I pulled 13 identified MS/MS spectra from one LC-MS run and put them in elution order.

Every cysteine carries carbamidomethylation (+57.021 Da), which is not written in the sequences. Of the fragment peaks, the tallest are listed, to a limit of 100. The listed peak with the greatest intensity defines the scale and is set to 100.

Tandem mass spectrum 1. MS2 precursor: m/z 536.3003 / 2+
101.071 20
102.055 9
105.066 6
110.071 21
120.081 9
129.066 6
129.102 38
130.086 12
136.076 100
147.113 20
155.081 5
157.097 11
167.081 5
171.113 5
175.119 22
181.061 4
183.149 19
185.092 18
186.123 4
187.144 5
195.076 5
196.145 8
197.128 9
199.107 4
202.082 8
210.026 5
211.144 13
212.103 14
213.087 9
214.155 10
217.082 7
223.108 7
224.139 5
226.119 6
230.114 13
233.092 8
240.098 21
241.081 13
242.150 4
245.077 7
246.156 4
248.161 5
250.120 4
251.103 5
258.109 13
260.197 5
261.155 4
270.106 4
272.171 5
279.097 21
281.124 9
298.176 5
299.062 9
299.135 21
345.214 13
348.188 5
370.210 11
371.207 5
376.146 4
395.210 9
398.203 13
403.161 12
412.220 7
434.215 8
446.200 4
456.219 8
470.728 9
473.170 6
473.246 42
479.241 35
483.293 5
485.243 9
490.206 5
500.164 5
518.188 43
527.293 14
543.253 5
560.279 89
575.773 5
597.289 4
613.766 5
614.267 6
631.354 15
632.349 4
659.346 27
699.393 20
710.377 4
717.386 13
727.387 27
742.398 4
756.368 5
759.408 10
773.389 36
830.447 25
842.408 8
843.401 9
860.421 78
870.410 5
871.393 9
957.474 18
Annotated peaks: 101.071 a1+ | 175.119 y1+ | 214.155 a2+ | 224.139 b2-H2O+ | 242.150 b2+ | 246.156 y2+ | 371.207 y7-H2O++ | 527.293 precursor-H2O++ | 631.354 y6+ | 759.408 y7+ | 830.447 y8+
Call: QLAQSNAIAR
Estimated probability: 90%
PTMs: none | Calculated mass: 1070.5833 Da | Matched intensity: 10% | Backbone bonds with an ion: 5 of 9 | Measured neutral mass: 1070.586 Da | Residues the ladder does not order: Q1-L2, S5-I8

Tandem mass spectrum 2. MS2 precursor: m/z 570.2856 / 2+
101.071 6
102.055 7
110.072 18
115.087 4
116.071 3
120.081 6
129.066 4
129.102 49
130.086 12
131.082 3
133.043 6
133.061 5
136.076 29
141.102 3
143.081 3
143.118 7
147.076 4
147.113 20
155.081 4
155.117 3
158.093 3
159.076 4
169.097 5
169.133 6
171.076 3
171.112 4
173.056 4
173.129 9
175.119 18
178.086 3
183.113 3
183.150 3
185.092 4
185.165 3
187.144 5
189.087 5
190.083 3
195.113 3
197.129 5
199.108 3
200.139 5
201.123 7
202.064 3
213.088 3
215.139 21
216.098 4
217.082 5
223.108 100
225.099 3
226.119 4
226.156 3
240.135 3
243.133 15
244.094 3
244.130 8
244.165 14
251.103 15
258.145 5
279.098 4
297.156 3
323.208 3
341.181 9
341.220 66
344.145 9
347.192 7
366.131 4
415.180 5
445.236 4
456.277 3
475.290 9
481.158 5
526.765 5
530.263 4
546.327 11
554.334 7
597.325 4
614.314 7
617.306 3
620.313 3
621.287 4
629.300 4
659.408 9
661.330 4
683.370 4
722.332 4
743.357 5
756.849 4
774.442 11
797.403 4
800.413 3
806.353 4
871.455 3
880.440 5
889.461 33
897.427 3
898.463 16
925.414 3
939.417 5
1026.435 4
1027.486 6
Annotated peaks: 102.055 imm E | 129.102 y1-H2O+ | 130.086 y1-NH3+ | 136.076 imm Y | 147.113 y1+ | 223.108 a2+ | 251.103 b2+ | 258.145 y2-H2O+ | 344.145 int DDL | 347.192 y3+ | 366.131 b3+ | 415.180 int DDLA | 445.236 y8++ | 475.290 y4+ | 481.158 b4+ | 526.765 y9++ | 546.327 y5+ | 659.408 y6+ | 774.442 y7+ | 871.455 y8-H2O+ | 889.461 y8+
Call: SYDDLAKAEK
Estimated probability: 90%
PTMs: none | Calculated mass: 1138.5506 Da | Matched intensity: 43% | Backbone bonds with an ion: 8 of 9 | From protein: GOLD domain-containing protein (DPMN_086615, A0A9D4KQT4) | Measured neutral mass: 1138.557 Da | Residues the ladder does not order: A8-E9

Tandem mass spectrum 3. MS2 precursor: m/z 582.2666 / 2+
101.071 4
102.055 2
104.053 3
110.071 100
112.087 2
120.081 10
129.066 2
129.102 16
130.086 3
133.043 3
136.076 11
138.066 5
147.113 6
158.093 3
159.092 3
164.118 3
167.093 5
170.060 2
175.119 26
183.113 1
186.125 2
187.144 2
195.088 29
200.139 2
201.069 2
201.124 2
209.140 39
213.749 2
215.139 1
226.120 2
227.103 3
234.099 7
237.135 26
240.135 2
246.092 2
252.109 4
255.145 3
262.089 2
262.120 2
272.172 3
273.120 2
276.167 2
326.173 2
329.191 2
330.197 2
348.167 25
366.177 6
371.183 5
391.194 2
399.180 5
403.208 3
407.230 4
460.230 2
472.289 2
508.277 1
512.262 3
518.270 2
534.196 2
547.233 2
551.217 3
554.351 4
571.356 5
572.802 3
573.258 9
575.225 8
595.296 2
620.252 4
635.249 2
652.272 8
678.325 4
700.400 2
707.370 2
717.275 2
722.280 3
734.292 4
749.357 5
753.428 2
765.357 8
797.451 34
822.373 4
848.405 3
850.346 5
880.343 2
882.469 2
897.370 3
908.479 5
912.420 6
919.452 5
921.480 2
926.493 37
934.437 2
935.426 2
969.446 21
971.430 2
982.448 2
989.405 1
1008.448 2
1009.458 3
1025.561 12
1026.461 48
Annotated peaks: 101.071 imm Q | 102.055 imm E | 104.053 imm M | 110.071 imm H | 112.087 imm R-NH3 | 120.081 imm F | 158.093 y1-NH3+ | 175.119 y1+ | 234.099 b2-H2O+ | 252.109 b2+ | 371.183 a3+ | 391.194 y3+ | 399.180 b3+ | 573.258 precursor-H2O++ | 765.357 y6+ | 912.420 y7+ | 989.405 b8+ | 1008.448 y8-H2O+ | 1009.458 y8-NH3+ | 1026.461 y8+
Call: HNFM(ox)VQSER
Estimated probability: 95%
PTMs: oxidation on M4 | Calculated mass: 1162.5189 Da | Matched intensity: 36% | Backbone bonds with an ion: 5 of 8 | Measured neutral mass: 1162.519 Da | Residues the ladder does not order: M4-Q6, S7-E8

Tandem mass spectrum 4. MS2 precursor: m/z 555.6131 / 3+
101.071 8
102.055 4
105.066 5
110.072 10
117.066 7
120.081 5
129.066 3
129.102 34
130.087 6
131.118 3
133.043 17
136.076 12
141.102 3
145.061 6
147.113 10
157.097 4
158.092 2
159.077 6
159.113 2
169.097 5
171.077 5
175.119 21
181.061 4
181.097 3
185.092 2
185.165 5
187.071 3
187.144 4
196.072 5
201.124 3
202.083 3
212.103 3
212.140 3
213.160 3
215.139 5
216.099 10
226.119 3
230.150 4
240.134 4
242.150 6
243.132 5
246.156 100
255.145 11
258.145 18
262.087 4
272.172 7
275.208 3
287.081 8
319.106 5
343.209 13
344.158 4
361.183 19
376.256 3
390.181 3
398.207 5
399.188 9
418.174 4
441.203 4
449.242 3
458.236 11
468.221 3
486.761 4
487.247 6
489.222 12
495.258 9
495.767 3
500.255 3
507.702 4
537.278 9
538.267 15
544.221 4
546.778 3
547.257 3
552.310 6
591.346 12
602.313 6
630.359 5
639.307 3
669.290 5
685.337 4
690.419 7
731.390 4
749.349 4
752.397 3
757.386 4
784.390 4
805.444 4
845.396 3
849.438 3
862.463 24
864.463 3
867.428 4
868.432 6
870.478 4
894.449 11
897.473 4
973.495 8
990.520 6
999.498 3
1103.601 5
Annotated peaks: 101.071 imm Q | 117.066 a2+ | 129.102 y1-H2O+ | 130.087 y1-NH3+ | 133.043 imm C(cam) | 145.061 b2+ | 147.113 y1+ | 275.208 y2+ | 287.081 b3-H2O+ | 376.256 y3+ | 486.761 y9-H2O++ | 487.247 y9-NH3++ | 495.767 y9++ | 544.221 b6-H2O+ | 552.310 y10++ | 591.346 y5+ | 630.359 y12++ | 690.419 y6+ | 805.444 y7+ | 862.463 y8+ | 973.495 y9-NH3+ | 990.520 y9+ | 1103.601 y10+
Call: GSCTGVLQGDVSQTKK
Estimated probability: 99%
PTMs: only the fixed ones | Calculated mass: 1663.8199 Da | Matched intensity: 27% | Backbone bonds with an ion: 11 of 15 | From protein: Dienelactone hydrolase domain-containing protein (DPMN_183205, A0A9D4DHS5) | Measured neutral mass: 1663.817 Da | Residues the ladder does not order: G1-S2, C3-T4, G5-V6, S12-Q13

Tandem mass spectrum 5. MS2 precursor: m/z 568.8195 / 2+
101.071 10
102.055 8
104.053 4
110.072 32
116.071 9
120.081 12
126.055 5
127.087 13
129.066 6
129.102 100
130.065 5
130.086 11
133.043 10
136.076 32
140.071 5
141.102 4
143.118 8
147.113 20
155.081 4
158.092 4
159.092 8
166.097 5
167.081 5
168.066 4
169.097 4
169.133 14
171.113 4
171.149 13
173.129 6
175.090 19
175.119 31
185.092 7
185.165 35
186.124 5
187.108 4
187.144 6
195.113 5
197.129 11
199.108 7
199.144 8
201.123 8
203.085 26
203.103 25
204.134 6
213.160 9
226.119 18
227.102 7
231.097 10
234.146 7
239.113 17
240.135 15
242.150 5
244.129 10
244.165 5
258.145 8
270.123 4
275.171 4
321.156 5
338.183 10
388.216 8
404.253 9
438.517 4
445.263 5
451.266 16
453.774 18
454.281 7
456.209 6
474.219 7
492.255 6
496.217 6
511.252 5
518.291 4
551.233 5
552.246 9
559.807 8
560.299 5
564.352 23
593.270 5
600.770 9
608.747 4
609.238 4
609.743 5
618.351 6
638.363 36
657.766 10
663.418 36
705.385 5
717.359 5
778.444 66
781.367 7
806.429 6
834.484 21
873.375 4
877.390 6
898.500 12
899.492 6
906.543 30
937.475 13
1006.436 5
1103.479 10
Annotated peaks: 102.055 imm E | 136.076 imm Y | 158.092 y1-NH3+ | 175.119 y1+ | 203.103 a2+ | 231.097 b2+ | 321.156 y2-NH3+ | 338.183 y2+ | 445.263 y7-NH3++ | 451.266 y3+ | 453.774 y7++ | 456.209 b4-H2O+ | 474.219 b4+ | 518.291 y8++ | 564.352 y4+ | 663.418 y5+ | 778.444 y6+ | 906.543 y7+
Call: TEKDVLLYR
Estimated probability: 99%
PTMs: none | Calculated mass: 1135.6237 Da | Matched intensity: 29% | Backbone bonds with an ion: 8 of 8 | From protein: Coatomer subunit epsilon (DPMN_073255, A0A9D4BYP7) | Measured neutral mass: 1135.624 Da | Residues the ladder does not order: none

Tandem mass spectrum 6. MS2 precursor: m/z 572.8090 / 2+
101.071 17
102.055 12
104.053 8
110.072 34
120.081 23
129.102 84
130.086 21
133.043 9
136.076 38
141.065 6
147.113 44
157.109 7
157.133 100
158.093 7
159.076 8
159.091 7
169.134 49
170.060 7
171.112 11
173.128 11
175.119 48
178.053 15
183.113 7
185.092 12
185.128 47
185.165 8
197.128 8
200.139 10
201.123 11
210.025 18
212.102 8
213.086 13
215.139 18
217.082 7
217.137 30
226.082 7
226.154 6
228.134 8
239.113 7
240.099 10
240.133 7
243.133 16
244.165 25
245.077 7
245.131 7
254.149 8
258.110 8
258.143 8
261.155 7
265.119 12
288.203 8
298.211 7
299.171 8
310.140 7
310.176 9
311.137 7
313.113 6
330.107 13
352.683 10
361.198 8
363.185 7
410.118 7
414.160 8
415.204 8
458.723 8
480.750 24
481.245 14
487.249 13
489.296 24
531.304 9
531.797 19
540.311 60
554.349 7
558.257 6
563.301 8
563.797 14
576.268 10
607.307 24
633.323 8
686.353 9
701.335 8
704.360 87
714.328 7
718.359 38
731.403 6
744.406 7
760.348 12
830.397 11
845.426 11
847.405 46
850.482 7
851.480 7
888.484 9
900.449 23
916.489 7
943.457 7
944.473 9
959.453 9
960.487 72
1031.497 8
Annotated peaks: 102.055 imm E | 157.109 y1-H2O+ | 157.133 a2+ | 158.093 y1-NH3+ | 159.091 imm W | 175.119 y1+ | 185.128 b2+ | 298.211 b3+ | 361.198 y2+ | 415.204 y6-H2O++ | 480.750 y7++ | 489.296 y3+ | 563.797 precursor-H2O++ | 701.335 y5-NH3+ | 718.359 y5+ | 847.405 y6+ | 943.457 y7-NH3+ | 960.487 y7+
Call: AILENDKWR
Estimated probability: 99%
PTMs: none | Calculated mass: 1143.6037 Da | Matched intensity: 29% | Backbone bonds with an ion: 6 of 8 | From protein: Uncharacterized protein (DPMN_109177, A0A9D4QLQ9) | Measured neutral mass: 1143.603 Da | Residues the ladder does not order: A1-I2, N5-D6

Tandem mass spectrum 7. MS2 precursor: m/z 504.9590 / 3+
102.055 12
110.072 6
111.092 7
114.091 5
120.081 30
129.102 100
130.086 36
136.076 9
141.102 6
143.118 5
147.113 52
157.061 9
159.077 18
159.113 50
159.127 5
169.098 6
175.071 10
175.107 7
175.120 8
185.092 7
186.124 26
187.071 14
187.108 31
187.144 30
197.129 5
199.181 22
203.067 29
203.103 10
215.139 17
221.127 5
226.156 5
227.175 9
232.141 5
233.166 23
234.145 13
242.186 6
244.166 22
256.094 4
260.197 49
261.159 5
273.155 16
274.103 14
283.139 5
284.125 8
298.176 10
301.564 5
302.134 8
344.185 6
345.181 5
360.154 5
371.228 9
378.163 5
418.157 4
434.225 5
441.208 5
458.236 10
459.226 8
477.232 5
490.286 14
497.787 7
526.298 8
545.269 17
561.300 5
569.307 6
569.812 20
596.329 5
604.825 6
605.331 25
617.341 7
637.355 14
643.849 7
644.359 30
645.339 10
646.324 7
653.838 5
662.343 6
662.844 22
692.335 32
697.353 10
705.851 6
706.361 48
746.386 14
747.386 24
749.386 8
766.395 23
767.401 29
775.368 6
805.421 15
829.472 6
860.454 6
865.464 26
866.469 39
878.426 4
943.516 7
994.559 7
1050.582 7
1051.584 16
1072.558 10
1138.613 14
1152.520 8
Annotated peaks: 102.055 imm E | 129.102 y1-H2O+ | 130.086 y1-NH3+ | 147.113 y1+ | 199.181 a2+ | 227.175 b2+ | 234.145 y2+ | 345.181 y3-H2O+ | 434.225 y4+ | 643.849 y12++ | 644.359 y6+ | 829.472 y8+ | 943.516 y9+ | 1072.558 y10+
Call: ILTLENGKPLAESK
Estimated probability: 90%
PTMs: none | Calculated mass: 1511.8559 Da | Matched intensity: 22% | Backbone bonds with an ion: 8 of 13 | From protein: Succinate-semialdehyde dehydrogenase, mitochondrial (DPMN_108850, A0A9D4QLL3) | Measured neutral mass: 1511.855 Da | Residues the ladder does not order: T3-L4, G7-K8, P9-L10, A11-E12
Likely interfering peptide: VSDASGKVEFTELK [z=3] - 187.108 b2+ | 260.197 y2+ | 302.134 b3+ | 490.286 y4+ | 637.355 y5+ | 766.395 y6+ | 865.464 y7+ | 1050.582 y9+

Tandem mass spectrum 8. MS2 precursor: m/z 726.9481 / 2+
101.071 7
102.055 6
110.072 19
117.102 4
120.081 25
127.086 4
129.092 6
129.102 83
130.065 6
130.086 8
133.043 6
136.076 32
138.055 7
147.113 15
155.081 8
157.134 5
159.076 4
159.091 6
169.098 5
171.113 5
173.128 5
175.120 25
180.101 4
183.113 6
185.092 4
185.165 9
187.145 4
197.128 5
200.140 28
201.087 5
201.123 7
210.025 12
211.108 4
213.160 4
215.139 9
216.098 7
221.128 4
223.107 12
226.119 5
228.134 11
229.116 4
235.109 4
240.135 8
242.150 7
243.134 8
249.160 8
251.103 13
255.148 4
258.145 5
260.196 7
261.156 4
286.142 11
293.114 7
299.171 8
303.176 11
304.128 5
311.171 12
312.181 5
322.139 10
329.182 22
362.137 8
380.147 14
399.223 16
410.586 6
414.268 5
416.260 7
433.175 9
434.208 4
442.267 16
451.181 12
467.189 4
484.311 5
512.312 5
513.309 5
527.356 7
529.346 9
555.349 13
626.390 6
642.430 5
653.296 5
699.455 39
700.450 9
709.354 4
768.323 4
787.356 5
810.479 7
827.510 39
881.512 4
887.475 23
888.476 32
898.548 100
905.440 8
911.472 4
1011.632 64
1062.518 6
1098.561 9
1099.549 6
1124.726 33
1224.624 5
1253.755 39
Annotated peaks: 101.071 imm Q | 102.055 imm E | 171.113 int GL | 175.120 y1+ | 183.113 b2-NH3+ | 200.140 b2+ | 215.139 int EL-CO | 240.135 int KE-H2O | 242.150 int LQ | 243.134 int EL | 258.145 int KE | 299.171 int QGL | 303.176 y2+ | 311.171 b3-H2O+ | 329.182 b3+ | 416.260 y3+ | 442.267 b4+ | 484.311 int KELL | 512.312 y4-NH3+ | 527.356 a5+ | 529.346 y4+ | 555.349 b5+ | 626.390 b6+ | 642.430 y5+ | 699.455 y6+ | 810.479 y7-NH3+ | 827.510 y7+ | 881.512 y8-NH3+ | 898.548 y8+ | 1011.632 y9+ | 1124.726 y10+ | 1253.755 y11+
Call: AKELLAQGLLLQR
Estimated probability: 99%
PTMs: none | Calculated mass: 1451.8824 Da | Matched intensity: 47% | Backbone bonds with an ion: 11 of 12 | From protein: Eukaryotic translation initiation factor 3 subunit C (DPMN_006469, A0A9D4MRZ6) | Measured neutral mass: 1451.882 Da | Residues the ladder does not order: A1-K2

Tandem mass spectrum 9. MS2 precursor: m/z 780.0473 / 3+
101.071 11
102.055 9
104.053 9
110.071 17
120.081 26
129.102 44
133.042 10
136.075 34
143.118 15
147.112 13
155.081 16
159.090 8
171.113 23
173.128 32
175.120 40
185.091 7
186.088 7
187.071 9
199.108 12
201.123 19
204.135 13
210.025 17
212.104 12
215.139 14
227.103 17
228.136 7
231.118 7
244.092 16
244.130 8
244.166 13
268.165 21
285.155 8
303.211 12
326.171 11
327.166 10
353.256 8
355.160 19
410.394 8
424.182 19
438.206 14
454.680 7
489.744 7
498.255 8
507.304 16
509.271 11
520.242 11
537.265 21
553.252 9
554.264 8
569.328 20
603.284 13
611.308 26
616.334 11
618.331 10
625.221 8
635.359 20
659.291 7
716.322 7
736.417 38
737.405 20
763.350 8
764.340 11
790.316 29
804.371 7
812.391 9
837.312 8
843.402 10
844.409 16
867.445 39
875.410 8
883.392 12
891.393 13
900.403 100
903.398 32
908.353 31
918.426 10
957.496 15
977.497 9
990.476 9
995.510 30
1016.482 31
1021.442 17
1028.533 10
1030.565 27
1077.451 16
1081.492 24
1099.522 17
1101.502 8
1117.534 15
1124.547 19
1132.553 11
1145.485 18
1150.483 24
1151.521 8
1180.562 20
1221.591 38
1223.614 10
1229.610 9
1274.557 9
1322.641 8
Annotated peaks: 101.071 imm Q | 102.055 imm E | 104.053 imm M | 110.071 imm H | 120.081 imm F | 133.042 imm C(cam) | 136.075 imm Y | 173.128 a2+ | 175.120 y1+ | 201.123 b2+ | 303.211 y2+ | 355.160 int PEQ | 489.744 y8-NH3++ | 498.255 y8++ | 507.304 y4+ | 554.264 y9-NH3++ | 611.308 y10++ | 618.331 y5-NH3+ | 635.359 y5+ | 736.417 y6+ | 790.316 b6+ | 843.402 b14-H2O++ | 867.445 y7+ | 875.410 a7+ | 903.398 b7+ | 977.497 y8-H2O+ | 995.510 y8+ | 1016.482 b8+ | 1099.522 b9-H2O+ | 1117.534 b9+ | 1124.547 y9+ | 1221.591 y10+ | 1322.641 y11+
Call: SLYEHCIITPEQMTQGFKR
Estimated probability: 99%
PTMs: only the fixed ones | Calculated mass: 2337.1246 Da | Matched intensity: 40% | Backbone bonds with an ion: 13 of 18 | From protein: Programmed cell death protein 4 (DPMN_027313, A0A9D4LV15) | Measured neutral mass: 2337.120 Da | Residues the ladder does not order: S1-L2, Y3-C6, G16-F17

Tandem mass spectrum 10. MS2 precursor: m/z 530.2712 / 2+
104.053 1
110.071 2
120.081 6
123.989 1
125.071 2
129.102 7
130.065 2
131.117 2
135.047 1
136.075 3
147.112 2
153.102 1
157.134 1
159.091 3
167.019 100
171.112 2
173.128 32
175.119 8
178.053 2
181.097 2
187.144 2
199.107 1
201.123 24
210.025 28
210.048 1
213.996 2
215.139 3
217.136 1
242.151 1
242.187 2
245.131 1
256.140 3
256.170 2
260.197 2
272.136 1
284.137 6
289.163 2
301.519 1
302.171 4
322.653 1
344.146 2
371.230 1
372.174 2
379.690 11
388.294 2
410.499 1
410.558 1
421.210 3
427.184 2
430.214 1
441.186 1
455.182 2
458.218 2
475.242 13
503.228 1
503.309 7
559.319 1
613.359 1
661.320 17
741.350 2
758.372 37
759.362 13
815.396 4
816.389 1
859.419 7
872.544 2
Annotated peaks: 159.091 imm W | 171.112 int TP-CO | 173.128 a2+ | 175.119 y1+ | 181.097 int TP-H2O | 187.144 int LT-CO | 199.107 int TP | 201.123 b2+ | 215.139 int LT | 272.136 y2-NH3+ | 284.137 int PW | 289.163 y2+ | 302.171 b3+ | 322.653 y4-NH3++ | 379.690 y5++ | 421.210 y6-H2O++ | 430.214 y6++ | 458.218 y3-NH3+ | 475.242 y3+ | 661.320 y4+ | 741.350 y5-NH3+ | 758.372 y5+ | 859.419 y6+
Call: SLTPWWNR
Estimated probability: 99%
PTMs: none | Calculated mass: 1058.5298 Da | Matched intensity: 45% | Backbone bonds with an ion: 6 of 7 | From protein: Acyl-coenzyme A oxidase (DPMN_183113, A0A9D4DHL7) | Measured neutral mass: 1058.528 Da | Residues the ladder does not order: S1-L2

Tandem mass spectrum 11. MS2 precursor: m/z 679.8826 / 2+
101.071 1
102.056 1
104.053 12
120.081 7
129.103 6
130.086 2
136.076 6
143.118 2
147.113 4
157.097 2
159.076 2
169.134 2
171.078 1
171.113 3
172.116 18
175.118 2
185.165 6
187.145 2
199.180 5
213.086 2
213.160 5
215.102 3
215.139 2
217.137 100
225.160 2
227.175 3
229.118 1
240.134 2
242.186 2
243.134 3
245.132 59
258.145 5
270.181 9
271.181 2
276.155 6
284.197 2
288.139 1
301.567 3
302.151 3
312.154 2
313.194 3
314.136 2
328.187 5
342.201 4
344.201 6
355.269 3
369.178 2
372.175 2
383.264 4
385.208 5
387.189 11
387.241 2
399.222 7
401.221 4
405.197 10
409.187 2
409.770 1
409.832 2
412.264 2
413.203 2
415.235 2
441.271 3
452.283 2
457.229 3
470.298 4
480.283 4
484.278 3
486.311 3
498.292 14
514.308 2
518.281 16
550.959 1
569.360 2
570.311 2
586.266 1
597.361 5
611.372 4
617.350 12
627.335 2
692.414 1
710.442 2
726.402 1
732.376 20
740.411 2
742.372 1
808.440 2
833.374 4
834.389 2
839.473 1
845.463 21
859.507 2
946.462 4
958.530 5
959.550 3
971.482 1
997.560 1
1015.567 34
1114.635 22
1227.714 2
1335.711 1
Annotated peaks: 102.056 imm E | 104.053 imm M | 129.103 y1-H2O+ | 130.086 y1-NH3+ | 143.118 int GL-CO | 147.113 y1+ | 157.097 int VG | 171.113 int GL | 185.165 int LV-CO | 199.180 int LI-CO | 213.160 int LV | 217.137 a2+ | 227.175 int LI | 229.118 int ID | 245.132 b2+ | 258.145 y2-H2O+ | 270.181 int LVG | 276.155 y2+ | 284.197 int GLI | 342.201 int LID | 344.201 b3+ | 383.264 int LVGL | 399.222 int GLID | 401.221 b4+ | 457.229 int DIID | 486.311 a5+ | 514.308 b5+ | 617.350 y5+ | 732.376 y6+ | 845.463 y7+ | 997.560 y9-H2O+ | 1015.567 y9+ | 1114.635 y10+ | 1227.714 y11+
Call: MLVGLIDIIDEK
Estimated probability: 99%
PTMs: none | Calculated mass: 1357.7527 Da | Matched intensity: 63% | Backbone bonds with an ion: 9 of 11 | From protein: N-acetyltransferase domain-containing protein (DPMN_172686, A0A9D4E2R4) | Measured neutral mass: 1357.751 Da | Residues the ladder does not order: I8-D10

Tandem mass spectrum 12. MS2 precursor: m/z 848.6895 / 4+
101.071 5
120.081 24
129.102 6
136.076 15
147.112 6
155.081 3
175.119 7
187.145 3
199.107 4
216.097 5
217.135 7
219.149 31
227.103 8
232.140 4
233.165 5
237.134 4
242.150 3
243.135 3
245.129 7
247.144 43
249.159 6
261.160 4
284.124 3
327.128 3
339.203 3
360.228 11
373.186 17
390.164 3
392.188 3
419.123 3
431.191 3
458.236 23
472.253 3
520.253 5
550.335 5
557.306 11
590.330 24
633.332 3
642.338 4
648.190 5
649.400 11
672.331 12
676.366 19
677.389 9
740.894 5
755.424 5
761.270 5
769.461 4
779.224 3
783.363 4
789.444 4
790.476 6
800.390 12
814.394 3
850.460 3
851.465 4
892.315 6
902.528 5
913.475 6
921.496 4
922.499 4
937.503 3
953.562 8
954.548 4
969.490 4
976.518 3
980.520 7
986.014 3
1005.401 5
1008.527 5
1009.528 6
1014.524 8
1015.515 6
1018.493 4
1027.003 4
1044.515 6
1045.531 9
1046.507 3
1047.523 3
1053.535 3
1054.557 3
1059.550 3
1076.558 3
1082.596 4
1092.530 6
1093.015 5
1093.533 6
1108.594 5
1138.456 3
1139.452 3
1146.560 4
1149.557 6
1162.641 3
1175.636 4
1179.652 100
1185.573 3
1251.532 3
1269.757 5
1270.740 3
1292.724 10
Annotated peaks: 101.071 imm Q | 136.076 imm Y | 175.119 y1+ | 227.103 b2-NH3+ | 232.140 y2+ | 392.188 y7-NH3++ | 458.236 y4+ | 557.306 y5+ | 642.338 b6+ | 672.331 y6+ | 755.424 b7+ | 783.363 y7-NH3+ | 800.390 y7+ | 913.475 y8+ | 976.518 b19-H2O++ | 1014.524 y9+ | 1044.515 y19-H2O++ | 1059.550 b10-NH3+ | 1076.558 b10+
Call: DKDIAVLAYSPLQQGLLSGNYMTLQDVPEGR
Estimated probability: 90%
PTMs: none | Calculated mass: 3390.7130 Da | Matched intensity: 19% | Backbone bonds with an ion: 11 of 30 | Measured neutral mass: 3390.729 Da | Residues the ladder does not order: D1-V6, A8-S10, P11-M22, P28-E29

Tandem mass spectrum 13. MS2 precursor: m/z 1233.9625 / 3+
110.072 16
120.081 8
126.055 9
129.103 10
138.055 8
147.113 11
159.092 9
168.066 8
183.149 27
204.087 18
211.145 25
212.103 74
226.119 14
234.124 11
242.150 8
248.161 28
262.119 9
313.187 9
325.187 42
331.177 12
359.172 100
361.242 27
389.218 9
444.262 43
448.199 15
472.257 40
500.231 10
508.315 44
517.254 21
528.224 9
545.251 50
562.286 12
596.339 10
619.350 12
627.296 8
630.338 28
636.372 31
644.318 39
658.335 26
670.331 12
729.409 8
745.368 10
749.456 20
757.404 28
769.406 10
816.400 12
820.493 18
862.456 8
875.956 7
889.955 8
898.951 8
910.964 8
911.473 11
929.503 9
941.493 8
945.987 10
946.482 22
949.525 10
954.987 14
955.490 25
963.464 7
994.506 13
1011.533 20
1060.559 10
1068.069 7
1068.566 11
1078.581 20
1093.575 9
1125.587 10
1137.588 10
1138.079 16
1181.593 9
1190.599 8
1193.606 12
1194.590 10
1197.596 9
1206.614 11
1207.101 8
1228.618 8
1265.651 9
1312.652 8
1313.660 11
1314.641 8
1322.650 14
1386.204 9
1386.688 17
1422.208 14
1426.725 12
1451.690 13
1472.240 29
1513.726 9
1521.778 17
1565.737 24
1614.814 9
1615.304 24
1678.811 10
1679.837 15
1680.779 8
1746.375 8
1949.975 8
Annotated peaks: 110.072 imm H | 120.081 imm F | 129.103 y1-H2O+ | 147.113 y1+ | 159.092 imm W | 183.149 a2+ | 211.145 b2+ | 212.103 int PN | 226.119 int PQ | 234.124 int NF-CO | 242.150 int LQ | 248.161 y2+ | 262.119 int NF | 313.187 int ALQ | 325.187 b3+ | 359.172 int PNF | 361.242 y3+ | 389.218 int LQF | 444.262 a4+ | 448.199 int NFW | 472.257 b4+ | 508.315 y4+ | 545.251 int PNFW | 596.339 int PQVSAL | 619.350 y5-NH3+ | 630.338 a5+ | 636.372 y5+ | 644.318 int PNFWV | 658.335 b5+ | 729.409 a6+ | 745.368 int PNFWVT | 749.456 y6+ | 757.404 b6+ | 820.493 y7+ | 875.956 b15++ | 910.964 b16-NH3++ | 911.473 b8-H2O+ | 945.987 b17-H2O++ | 946.482 b17-NH3++ | 949.525 y8+ | 954.987 b17++ | 955.490 b17++ M+1 | 1011.533 b18++ | 1060.559 y9-H2O+ | 1068.069 b19++ | 1068.566 b19++ M+1 | 1078.581 y9+ | 1137.588 y20++ | 1193.606 y10+ | 1197.596 y21-NH3++ | 1312.652 y23++ | 1322.650 y11+ | 1386.204 y24++ | 1426.725 b12+ | 1451.690 y12+ | 1472.240 y26++ | 1521.778 y27++ | 1565.737 y13+ | 1614.814 y28++ | 1615.304 y28++ M+1 | 1678.811 y14+ | 1679.837 y29-NH3++ | 1949.975 y17+
Call: IPNFWVTAFVNHPQVSALLNEEDEEALQFLTK
Estimated probability: 99%
PTMs: none | Calculated mass: 3698.8621 Da | Matched intensity: 77% | Backbone bonds with an ion: 24 of 31 | From protein: SET protein (DPMN_149812, A0A9D4FEH6) | Measured neutral mass: 3698.866 Da | Residues the ladder does not order: I1-P2, T7-A8, V10-H12, P13-V15, S16-A17

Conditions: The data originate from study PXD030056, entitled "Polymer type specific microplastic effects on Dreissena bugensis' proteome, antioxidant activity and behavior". Material from Dreissena rostriformis bugensis was analysed. Recorded for this sample: material: digestive gland. Digest: trypsin. What were the spectra measured on? Q Exactive HF-X.